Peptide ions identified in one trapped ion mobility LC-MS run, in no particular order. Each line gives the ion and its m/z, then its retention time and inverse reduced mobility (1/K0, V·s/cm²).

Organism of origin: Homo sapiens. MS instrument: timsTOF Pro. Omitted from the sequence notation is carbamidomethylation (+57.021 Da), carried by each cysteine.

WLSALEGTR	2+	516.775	49.9	0.855
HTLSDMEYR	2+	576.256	28.5	0.906
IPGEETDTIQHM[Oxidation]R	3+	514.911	27.4	0.784
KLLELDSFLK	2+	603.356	69.9	0.917
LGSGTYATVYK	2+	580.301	36.2	0.900
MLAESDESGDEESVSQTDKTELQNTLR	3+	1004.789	53.0	1.050
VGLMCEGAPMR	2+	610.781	44.6	0.910
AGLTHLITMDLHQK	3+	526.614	48.9	0.824
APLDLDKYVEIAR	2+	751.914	68.0	1.067
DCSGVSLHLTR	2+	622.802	38.0	0.953
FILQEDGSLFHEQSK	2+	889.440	61.0	1.132
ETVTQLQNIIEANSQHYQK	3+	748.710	61.7	0.990
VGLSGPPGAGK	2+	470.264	28.6	0.797
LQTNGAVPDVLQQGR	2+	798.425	52.6	1.035
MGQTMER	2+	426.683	11.4	0.763
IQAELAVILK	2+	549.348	66.8	0.875
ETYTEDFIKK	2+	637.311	37.2	0.936
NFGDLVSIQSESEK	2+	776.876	58.5	1.031
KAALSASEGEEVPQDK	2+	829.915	27.1	1.071
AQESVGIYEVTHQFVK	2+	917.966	62.0	1.180
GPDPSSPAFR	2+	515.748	30.3	0.795
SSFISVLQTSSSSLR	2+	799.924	72.2	1.062
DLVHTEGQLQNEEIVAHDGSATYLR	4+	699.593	59.9	0.955
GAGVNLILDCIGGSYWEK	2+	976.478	90.8	1.144
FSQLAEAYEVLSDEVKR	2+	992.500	79.4	1.267
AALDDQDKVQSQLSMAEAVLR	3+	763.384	73.2	0.917
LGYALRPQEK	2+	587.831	29.2	0.926
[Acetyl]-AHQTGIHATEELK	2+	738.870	29.1	1.059
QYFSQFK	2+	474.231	39.1	0.835
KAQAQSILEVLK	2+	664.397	52.8	0.995
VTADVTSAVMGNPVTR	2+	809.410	55.0	1.053
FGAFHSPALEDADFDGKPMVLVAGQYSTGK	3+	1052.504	76.6	1.117
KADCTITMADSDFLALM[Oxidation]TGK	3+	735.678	69.6	1.009
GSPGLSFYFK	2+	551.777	63.5	0.877
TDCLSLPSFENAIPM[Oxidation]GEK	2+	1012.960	76.2	1.170